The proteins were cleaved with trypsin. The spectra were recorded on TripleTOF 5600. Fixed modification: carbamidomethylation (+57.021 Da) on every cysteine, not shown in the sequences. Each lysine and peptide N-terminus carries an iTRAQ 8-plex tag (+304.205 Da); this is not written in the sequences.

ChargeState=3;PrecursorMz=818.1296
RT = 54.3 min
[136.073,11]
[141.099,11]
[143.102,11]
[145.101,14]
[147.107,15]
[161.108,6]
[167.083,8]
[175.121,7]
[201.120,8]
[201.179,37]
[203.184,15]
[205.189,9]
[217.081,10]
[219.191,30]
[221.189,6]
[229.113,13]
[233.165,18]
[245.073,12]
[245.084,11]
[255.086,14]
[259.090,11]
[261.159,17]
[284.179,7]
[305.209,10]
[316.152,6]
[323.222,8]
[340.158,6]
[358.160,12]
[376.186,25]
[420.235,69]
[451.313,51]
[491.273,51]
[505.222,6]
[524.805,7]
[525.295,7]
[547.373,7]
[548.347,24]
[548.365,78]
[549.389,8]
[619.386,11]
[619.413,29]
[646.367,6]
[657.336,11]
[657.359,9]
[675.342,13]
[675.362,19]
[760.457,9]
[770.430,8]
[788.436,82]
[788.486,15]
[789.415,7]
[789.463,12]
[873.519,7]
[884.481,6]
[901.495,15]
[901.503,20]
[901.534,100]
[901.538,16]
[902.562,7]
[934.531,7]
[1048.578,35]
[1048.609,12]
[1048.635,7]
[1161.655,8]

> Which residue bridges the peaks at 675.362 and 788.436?
A gap of 113.074 fits leucine or isoleucine (L/I), residue mass 113.084.

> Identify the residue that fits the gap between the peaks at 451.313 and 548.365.
Here the gap is 97.052, a match for proline (P) with its residue mass of 97.053.

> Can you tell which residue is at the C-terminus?
It is lysine (K).

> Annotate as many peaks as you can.
- 233.165: int IF-CO
- 261.159: int IF
- 305.209: tag ion
- 316.152: int IDS
- 358.160: int IDE
- 376.186: int FID
- 420.235: b1
- 451.313: y1
- 491.273: b2
- 548.365: y2
- 619.413: y3
- 646.367: y9(2+)
- 657.359: b4-H2O
- 675.362: b4
- 770.430: b5-H2O
- 788.436: b5
- 901.534: b6
- 1048.609: b7

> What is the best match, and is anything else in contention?
N[+0.9840]APSIIFIDEIDSIAPK - 99%

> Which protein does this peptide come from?
dolichol kinase (Ahy_B03g066409, A0A445A3Z4), residues 505 to 521; it is shared, with other genes numbering 9.

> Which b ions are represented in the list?
b1, b2, b4, b5, b6 and b7.